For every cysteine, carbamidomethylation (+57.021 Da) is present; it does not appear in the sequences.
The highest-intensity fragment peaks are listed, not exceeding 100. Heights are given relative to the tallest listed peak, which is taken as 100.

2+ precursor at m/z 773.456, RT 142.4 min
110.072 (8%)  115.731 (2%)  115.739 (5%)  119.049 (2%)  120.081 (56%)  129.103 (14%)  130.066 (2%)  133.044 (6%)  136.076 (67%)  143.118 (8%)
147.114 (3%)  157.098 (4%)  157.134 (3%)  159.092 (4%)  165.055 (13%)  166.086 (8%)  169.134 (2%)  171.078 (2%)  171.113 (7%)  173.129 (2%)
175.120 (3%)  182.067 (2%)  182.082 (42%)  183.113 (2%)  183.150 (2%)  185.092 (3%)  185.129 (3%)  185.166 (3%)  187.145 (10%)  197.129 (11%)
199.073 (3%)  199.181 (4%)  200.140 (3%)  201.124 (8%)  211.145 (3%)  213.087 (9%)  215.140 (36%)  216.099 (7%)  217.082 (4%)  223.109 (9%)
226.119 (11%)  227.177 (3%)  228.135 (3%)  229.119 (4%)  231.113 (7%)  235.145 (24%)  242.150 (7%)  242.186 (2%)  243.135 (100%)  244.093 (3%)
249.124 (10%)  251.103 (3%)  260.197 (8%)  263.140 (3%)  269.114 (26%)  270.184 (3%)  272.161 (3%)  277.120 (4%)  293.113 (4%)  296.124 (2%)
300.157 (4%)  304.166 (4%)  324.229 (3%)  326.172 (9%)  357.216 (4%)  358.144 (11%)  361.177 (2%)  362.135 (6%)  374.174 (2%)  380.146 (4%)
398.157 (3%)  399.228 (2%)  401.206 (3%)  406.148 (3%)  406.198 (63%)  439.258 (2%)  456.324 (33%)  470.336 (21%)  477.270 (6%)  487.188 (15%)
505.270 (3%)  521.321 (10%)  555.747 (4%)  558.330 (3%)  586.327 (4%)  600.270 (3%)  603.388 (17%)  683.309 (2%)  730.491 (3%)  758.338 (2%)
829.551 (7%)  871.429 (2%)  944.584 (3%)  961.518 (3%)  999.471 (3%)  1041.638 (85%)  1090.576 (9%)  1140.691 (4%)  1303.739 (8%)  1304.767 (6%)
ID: LEYVPDLLFPVLK (prob. 99%)
PTMs: none
Chemical formula: C77H120N14O19
Calculated monoisotopic mass: 1544.8854 Da
Matched intensity: 61%
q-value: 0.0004
Source protein: Uncharacterized protein (NEMVEDRAFT_v1g246737, A7SQB5)
Residues: 61-73
Taxon: Nematostella vectensis
Specificity: one end was not made by the enzyme
Order not shown by the fragments: L1-E2, P10-V11
Fragment assignments: 120.081 imm. F, 129.103 y1-18, 136.076 imm. Y, 147.114 y1, 169.134 int(VP-28), 185.092 int(PD-28), 197.129 int(VP), 199.181 int(LL-28), 201.124 int(DL-28), 213.087 int(PD), 215.140 a2, 227.177 int(LL), 229.119 int(DL), 235.145 int(YV-28), 242.186 y2-18, 243.135 b2, 260.197 y2, 263.140 int(YV), 293.113 int(EY), 326.172 int(PDL), 406.198 b3, 439.258 int(PDLL), 456.324 y4, 477.270 a4, 505.270 b4, 521.321 y9^2, 586.327 int(PDLLF), 603.388 y5, 829.551 y7, 944.584 y8, 1041.638 y9, 1090.576 b9

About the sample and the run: Origin (species): Nematostella vectensis. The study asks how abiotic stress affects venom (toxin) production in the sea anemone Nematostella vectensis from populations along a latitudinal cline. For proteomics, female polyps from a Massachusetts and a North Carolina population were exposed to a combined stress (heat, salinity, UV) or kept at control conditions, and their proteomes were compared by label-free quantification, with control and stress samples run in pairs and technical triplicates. Recorded for this sample: material: whole polyps (3 females pooled); strain: North Carolina population; treatment: control (20 °C, normal conditions). Peptides were produced with trypsin as the protease. Setup: Q Exactive, HCD.